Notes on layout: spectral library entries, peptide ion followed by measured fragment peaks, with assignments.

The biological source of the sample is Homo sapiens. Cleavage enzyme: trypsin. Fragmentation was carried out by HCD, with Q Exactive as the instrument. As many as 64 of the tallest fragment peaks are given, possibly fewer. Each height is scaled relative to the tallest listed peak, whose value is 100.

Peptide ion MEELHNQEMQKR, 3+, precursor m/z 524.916
-----
[110.072, 66.2] (Imm-H)
[113.121, 8.7]
[118.673, 9.6]
[120.082, 19.9]
[129.067, 10.9]
[129.103, 75.9]
[130.087, 16.0]
[147.114, 42.3]
[173.129, 10.2]
[175.121, 38.2] (y1)
[188.076, 17.6]
[197.131, 10.1]
[215.086, 21.7]
[215.143, 9.8]
[233.097, 63.5] (a2)
[257.660, 10.3]
[258.111, 11.3] (internal-QE)
[261.091, 21.2] (b2)
[262.098, 10.4]
[294.183, 100.0]
[299.032, 9.0]
[362.154, 18.5]
[395.232, 31.1]
[492.799, 40.0]
[508.262, 49.4]
[515.793, 16.2]
[516.291, 24.7]
[535.765, 57.7] (y8(2+))
[562.318, 16.0] (y4)
[592.313, 18.7] (y9(2+))
[596.277, 11.9]
[648.322, 29.6] (y10-17(2+))
[656.830, 36.1] (y10(2+))
[691.348, 18.7] (y5)
[703.830, 11.6]
[712.342, 10.3] (y11-18(2+))
[712.846, 34.8] (y11-17(2+))
[721.354, 68.1] (y11(2+))
[721.844, 42.8]
[748.371, 12.9]
[791.487, 11.6]
[819.419, 19.8] (y6)
[849.405, 13.7]
[916.432, 15.0] (y7-17)
[933.458, 43.6] (y7)
[1070.542, 10.1] (y8)
[1495.022, 11.5]
-----
Confidence in the match: 99%

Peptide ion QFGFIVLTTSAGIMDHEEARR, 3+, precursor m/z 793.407
-----
[110.073, 4.5] (Imm-H)
[120.081, 54.7] (Imm-F)
[136.076, 7.2]
[173.130, 4.3]
[175.120, 15.6] (y1)
[177.103, 7.5]
[185.167, 4.3]
[201.126, 5.3]
[230.130, 11.3]
[231.114, 17.2]
[248.141, 24.0] (a2)
[258.125, 8.9] (b2-18)
[259.108, 8.7] (b2-17)
[276.136, 10.2] (b2)
[315.146, 4.4] (b3-18)
[333.159, 10.0] (b3)
[399.206, 18.9] (y6(2+))
[402.260, 4.3] (y3)
[434.222, 5.0]
[435.206, 22.3]
[462.216, 9.3] (b4-18)
[463.201, 20.8] (b4-17)
[480.231, 5.0] (b4)
[498.219, 6.5]
[531.299, 4.4] (y4)
[548.292, 14.2]
[576.285, 13.0] (b5-17)
[620.353, 6.1]
[675.369, 5.4]
[676.352, 13.2]
[677.344, 4.6]
[686.327, 8.4] (y12(2+))
[736.853, 13.9] (y13(2+))
[775.415, 7.5]
[776.408, 5.1]
[778.380, 4.3] (y14-18(2+))
[778.876, 5.3] (y14-18(2+)+i)
[781.402, 6.7]
[787.392, 82.8]
[797.405, 40.5] (y6)
[834.912, 7.1] (y15-18(2+))
[835.413, 12.0] (y15-17(2+))
[843.920, 75.5] (y15(2+))
[884.455, 8.0] (y16-18(2+))
[884.943, 12.7] (y16-17(2+))
[893.455, 100.0] (y16(2+))
[904.462, 6.2]
[940.993, 4.7] (y17-18(2+))
[949.996, 55.0] (y17(2+))
[995.570, 4.8]
[1009.571, 5.9]
[1023.535, 13.5] (y18(2+))
[1043.031, 4.6] (y19-18(2+))
[1043.522, 8.7] (y19-17(2+))
[1052.047, 64.5] (y19(2+))
[1053.524, 13.0]
[1067.517, 7.2]
[1068.528, 8.0]
[1125.590, 7.5] (y20(2+))
[1126.076, 11.7]
[1141.054, 4.9]
[1239.695, 6.1]
[1262.674, 5.4]
[1326.713, 5.4]
-----
Confidence in the match: 99%